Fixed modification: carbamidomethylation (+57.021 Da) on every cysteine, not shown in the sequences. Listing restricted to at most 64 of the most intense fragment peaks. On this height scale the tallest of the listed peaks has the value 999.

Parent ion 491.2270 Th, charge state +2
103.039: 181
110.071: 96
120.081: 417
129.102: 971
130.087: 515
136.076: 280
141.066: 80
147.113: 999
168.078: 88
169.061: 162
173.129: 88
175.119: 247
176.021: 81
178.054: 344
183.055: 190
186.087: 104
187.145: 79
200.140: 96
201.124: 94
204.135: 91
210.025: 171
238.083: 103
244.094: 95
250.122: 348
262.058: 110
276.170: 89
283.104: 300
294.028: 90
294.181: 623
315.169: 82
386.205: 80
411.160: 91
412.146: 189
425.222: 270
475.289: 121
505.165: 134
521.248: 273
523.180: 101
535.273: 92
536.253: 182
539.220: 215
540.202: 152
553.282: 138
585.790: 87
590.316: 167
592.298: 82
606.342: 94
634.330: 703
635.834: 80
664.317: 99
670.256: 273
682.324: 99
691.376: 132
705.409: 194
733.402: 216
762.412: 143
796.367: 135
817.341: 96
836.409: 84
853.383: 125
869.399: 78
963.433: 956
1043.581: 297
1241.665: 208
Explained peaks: 120.081 imm(F), 129.102 y_1-H2O, 130.087 y_1-NH3, 147.113 y_1, 168.078 b_2-H2O, 169.061 b_2-NH3, 186.087 b_2, 276.170 y_2-H2O, 283.104 b_3-NH3, 294.181 y_2, 411.160 b_4-H2O, 412.146 b_4-NH3, 425.222 y_3, 535.273 y_4-H2O, 536.253 y_4-NH3, 539.220 b_5-H2O, 540.202 b_5-NH3, 553.282 y_4, 664.317 y_5-H2O, 670.256 b_6-H2O, 682.324 y_5, 796.367 y_6, 853.383 y_7
Peptide call: QGNEQMFK
Confidence: 0.99
Alternatives: none
Chemical formula: C41H64N12O14S | Share of listed intensity explained: 47% | Backbone bonds with an ion: 7 of 7 | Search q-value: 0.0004 | Organism: Saccharomyces cerevisiae | Neutral mass: 980.439 Da

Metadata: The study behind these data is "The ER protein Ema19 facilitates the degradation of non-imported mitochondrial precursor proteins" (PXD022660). Species listed for the study: Chlamydomonas reinhardtii and Saccharomyces cerevisiae. Recorded for this sample: material: cell lysate; medium: full medium with 2% glucose; extract: GFP-Trap co-immunoprecipitation, on-bead tryptic digest. Protease for the digest: trypsin. Measured on Q Exactive HF. The peak lists were processed by MaxQuant, which moves fragments of known charge to their 1+ m/z.